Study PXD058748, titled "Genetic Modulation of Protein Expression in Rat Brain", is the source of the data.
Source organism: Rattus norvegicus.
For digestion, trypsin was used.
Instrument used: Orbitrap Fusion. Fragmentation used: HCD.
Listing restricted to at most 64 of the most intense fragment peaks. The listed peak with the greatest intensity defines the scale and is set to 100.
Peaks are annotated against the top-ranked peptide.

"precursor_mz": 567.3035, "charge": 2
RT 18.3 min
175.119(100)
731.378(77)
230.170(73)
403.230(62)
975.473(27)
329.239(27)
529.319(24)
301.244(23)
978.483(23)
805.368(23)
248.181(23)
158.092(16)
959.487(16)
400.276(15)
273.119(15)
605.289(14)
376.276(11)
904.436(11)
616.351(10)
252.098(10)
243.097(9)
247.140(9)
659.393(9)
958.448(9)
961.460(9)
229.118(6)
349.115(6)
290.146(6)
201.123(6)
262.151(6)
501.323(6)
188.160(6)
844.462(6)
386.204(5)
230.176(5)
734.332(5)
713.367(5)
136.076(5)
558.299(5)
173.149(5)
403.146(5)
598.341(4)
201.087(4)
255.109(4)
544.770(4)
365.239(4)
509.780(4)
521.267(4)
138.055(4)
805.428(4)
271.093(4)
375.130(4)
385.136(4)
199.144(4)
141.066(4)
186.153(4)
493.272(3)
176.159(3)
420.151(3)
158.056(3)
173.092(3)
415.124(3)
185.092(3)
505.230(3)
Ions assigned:
y_1: 175.119
y_2: 290.146
y_3: 403.230
y_5: 605.289
y_6: 734.332
y_7: 805.368
b_1: 329.239
b_2: 400.276
b_3: 529.319
b_4: 616.351
b_5: 731.378
b_6: 844.462
b_7: 959.487
y_1-NH3: 158.092
y_2-NH3: 273.119
y_3-NH3: 386.204
b_4-H2O: 598.341
b_5-H2O: 713.367
a_1: 301.244
a_3: 501.323
prec-H2O^2: 558.299
int. AE-CO: 173.092
int. AE: 201.087
int. DL-CO: 201.123
int. DL: 229.118
int. AESD: 403.146
tag ion: 230.170
Potential peptides:
  [TMT6plex]-VAESDLDR - 0.99
Monoisotopic mass: 1132.5927 Da; Explained intensity: 69%; Bond coverage: 7 of 7; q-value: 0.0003; Source protein: RCG51066 (Elmod2, A6IYF4); Location: 65-72; Taxon: Rattus norvegicus; Neutral mass: 1132.592 Da; Order not shown by the fragments: none